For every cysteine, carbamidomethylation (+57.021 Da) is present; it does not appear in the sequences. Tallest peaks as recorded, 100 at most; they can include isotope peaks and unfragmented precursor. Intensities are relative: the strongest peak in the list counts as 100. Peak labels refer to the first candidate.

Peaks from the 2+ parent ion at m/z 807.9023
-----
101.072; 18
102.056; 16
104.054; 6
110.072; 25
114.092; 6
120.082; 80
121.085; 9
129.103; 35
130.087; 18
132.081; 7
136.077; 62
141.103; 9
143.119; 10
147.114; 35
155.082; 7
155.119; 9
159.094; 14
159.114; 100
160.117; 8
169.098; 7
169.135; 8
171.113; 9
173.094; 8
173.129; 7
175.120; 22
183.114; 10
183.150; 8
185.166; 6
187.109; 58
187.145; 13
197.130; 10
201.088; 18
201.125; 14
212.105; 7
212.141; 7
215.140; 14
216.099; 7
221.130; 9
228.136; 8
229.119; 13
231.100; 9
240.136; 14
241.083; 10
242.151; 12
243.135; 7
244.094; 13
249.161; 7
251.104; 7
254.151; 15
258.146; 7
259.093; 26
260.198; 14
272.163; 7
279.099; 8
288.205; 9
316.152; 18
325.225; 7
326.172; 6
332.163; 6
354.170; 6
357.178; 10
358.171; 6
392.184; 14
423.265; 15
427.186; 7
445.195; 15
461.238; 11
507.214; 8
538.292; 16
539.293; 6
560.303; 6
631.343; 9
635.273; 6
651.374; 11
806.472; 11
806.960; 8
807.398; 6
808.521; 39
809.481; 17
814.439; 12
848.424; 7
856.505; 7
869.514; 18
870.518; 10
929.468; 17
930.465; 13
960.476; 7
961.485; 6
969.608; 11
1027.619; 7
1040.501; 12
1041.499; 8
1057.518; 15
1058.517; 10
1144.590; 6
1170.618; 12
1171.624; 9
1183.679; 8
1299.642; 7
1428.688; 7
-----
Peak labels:
ion	m/z
y_1	147.11
y_2	260.20
y_3	423.27
y_4	538.29
y_5	651.37
y_6	814.44
y_7	929.47
y_8	1057.52
y_9	1170.62
y_11	1428.69
b_2	187.11
b_3	316.15
b_4	445.20
y_1-H2O	129.10
y_1-NH3	130.09
y_8-NH3	1040.50
b_2-H2O	169.10
b_4-H2O	427.19
a_2	159.11
LQD internal	357.18
DYL internal	392.18
DYLD internal	507.21
immonium Q	101.07
immonium E	102.06
immonium Y	136.08
a_2+i	160.12
y_4+i	539.29
y_7+i	930.47
y_8-NH3+i	1041.50
y_8+i	1058.52
y_9+i	1171.62
Best match: SVEELQDYLDYLK
Confidence: 0.99
Competing matches: none
Monoisotopic mass: 1613.7825 Da
Error: +4.7 ppm
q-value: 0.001
From protein: Snl1p (SNL1, Q59NB3)
Residues: 18-30
Taxon: Candida albicans
Precursor neutral mass: 1613.790 Da
Peptide ends: one end was not made by the enzyme

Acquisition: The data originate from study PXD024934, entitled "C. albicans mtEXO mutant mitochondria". Species of origin: Candida albicans. Experimental condition: material: isolated mitochondria; extract: FASP trypsin digest. The digesting enzyme was trypsin. Measured on LTQ Orbitrap Elite (HCD).